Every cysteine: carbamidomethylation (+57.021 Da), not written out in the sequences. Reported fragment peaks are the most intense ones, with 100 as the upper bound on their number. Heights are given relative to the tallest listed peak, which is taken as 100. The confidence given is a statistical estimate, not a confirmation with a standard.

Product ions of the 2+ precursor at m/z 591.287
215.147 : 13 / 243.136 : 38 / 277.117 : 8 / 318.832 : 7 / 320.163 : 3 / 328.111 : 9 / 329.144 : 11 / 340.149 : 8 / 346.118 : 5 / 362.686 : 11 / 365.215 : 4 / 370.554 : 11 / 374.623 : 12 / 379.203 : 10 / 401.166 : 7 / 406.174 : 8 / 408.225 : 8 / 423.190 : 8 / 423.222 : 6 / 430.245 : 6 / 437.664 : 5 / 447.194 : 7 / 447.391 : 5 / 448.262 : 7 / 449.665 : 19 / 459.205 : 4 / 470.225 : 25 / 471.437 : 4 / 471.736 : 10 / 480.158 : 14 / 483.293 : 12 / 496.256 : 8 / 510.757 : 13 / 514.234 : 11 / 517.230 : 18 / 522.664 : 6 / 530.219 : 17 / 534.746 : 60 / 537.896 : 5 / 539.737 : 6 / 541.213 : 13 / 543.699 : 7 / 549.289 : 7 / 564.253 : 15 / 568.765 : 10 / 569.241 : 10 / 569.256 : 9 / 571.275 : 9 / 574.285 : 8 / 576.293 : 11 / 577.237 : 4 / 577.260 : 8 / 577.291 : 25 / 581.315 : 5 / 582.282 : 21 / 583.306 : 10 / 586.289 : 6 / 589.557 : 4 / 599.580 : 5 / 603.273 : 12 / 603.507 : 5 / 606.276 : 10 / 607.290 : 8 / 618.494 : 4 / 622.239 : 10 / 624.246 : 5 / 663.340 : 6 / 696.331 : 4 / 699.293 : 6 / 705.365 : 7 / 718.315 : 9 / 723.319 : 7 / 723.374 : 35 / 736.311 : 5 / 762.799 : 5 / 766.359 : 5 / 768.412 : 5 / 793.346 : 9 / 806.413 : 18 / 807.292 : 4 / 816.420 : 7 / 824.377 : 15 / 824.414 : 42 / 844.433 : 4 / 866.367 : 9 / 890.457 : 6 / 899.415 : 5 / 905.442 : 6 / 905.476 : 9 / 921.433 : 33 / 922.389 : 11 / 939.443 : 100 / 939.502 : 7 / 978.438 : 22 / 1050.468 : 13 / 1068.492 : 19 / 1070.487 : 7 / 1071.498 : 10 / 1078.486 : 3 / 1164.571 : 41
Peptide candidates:
1) LEDTFEKN(deam)GK (high, 95%)
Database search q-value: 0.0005; Source protein: Malate synthase G (glcB, Q57BM8); Protein positions: 305-314; Organism: Brucella abortus
What each peak is: 939.443 is y8, 534.746 is y9++, 824.414 is y7, 243.136 is b2, 723.374 is y6, 921.433 is y8-H2O, 470.225 is y8++, 978.438 is b8, 582.282 is precursor-H2O++, 1068.492 is y9, 806.413 is y7-H2O, 1050.468 is y9-H2O, 576.293 is y5, 606.276 is b5, 340.149 is b3-H2O, 705.365 is y6-H2O, 459.205 is b4

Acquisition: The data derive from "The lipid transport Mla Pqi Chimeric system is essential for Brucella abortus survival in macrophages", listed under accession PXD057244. The material is from Brucella abortus. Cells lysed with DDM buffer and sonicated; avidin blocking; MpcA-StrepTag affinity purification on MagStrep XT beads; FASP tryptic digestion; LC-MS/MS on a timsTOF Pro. Recorded for this sample: material: cell lysate; extract: Strep-tag affinity pull-down of MpcA (MagStrep XT beads). Protease: trypsin. Data were collected on timsTOF Pro.